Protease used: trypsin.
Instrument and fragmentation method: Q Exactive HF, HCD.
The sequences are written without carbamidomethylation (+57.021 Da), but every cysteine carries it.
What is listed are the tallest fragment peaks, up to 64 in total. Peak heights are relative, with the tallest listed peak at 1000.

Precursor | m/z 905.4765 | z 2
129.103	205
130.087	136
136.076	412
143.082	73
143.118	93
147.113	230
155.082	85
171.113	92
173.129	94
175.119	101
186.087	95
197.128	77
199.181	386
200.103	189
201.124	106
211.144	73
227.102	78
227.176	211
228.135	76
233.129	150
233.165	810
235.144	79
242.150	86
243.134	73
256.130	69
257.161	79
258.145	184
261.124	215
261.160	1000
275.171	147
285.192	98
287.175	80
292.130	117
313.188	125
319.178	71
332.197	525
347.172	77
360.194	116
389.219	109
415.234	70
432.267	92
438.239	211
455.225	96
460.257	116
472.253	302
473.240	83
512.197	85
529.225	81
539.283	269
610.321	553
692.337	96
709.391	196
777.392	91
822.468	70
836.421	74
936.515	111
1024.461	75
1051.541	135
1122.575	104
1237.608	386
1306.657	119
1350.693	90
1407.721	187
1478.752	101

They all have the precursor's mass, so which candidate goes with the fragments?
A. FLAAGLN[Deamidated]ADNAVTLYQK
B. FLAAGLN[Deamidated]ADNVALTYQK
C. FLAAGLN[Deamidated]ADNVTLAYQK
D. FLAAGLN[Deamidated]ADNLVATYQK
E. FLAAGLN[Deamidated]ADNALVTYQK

(D)

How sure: 99%
Ion assignments:
261.16: b2+
233.17: a2+
610.32: y5+
332.20: b3+
136.08: imm(Y)
1237.61: y11+
539.28: y4+
147.11: y1+
438.24: y3+
129.10: y1-H2O+
709.39: y6+
200.10: internal AAG
1407.72: y13+
258.15: y2-NH3+
275.17: y2+
130.09: y1-NH3+
1051.54: y9+
313.19: internal LAAG
292.13: internal YQ
460.26: b5+
936.52: y8+
1122.58: y10+
1478.75: y14+
143.12: internal GL-CO
171.11: internal GL
1350.69: y12+
242.15: internal AGL
257.16: y2-H2O+
228.14: internal NL
143.08: internal AA
822.47: y7+